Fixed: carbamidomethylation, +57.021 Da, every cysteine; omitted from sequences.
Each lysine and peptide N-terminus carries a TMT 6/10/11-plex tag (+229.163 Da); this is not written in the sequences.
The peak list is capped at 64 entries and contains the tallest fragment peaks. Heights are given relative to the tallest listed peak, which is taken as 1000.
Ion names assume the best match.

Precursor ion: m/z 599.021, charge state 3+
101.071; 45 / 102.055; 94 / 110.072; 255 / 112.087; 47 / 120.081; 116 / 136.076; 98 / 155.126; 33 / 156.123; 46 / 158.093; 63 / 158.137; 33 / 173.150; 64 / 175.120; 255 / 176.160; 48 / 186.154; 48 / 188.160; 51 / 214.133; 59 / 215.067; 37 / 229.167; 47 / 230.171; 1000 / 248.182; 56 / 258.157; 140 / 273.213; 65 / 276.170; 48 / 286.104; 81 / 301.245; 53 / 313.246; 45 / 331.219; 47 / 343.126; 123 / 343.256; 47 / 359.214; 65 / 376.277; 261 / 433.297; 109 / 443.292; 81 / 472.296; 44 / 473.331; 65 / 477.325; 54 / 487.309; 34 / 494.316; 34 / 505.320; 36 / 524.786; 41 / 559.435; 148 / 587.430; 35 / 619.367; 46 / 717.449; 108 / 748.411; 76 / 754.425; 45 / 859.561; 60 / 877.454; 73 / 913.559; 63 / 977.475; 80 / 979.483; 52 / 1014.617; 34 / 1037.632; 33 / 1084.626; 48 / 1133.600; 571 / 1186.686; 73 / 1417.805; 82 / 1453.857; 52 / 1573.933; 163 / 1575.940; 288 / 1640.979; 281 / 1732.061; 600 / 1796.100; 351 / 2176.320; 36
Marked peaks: y1+ at 376.277, y2+ at 433.297, y6+ at 717.449, b1+ at 587.430, b5-CH4SO+ at 1014.617, a1+ at 559.435, tag ion at 230.171
Top hit: KM[+15.9949]GWTGGGLGK
Estimated confidence: 90%
PTMs: oxidation on M2; Monoisotopic mass: 1794.0431 Da; Cleavages seen: 4 of 10; Protein match: NF-kappa-B-repressing factor (NKRF, O15226); Position in protein: 561-571; Taxon: Homo sapiens

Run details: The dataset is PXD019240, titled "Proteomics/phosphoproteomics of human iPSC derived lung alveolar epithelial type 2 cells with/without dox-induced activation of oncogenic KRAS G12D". The sample comes from Homo sapiens. Recorded for this sample: strain: iPSC line with NKX2-1 GFP and SFTPC tdTomato reporters; material: iPSC-derived alveolar epithelial type 2 cells; genotype: doxycycline-inducible KRAS G12D in AAVS1; extract: whole proteome; tmt mix: doxycycline vs vehicle. For digestion, trypsin was used. The mass spectrometer was Q Exactive HF-X. Fragment peaks have been charge-reduced to 1+ wherever their charge could be determined.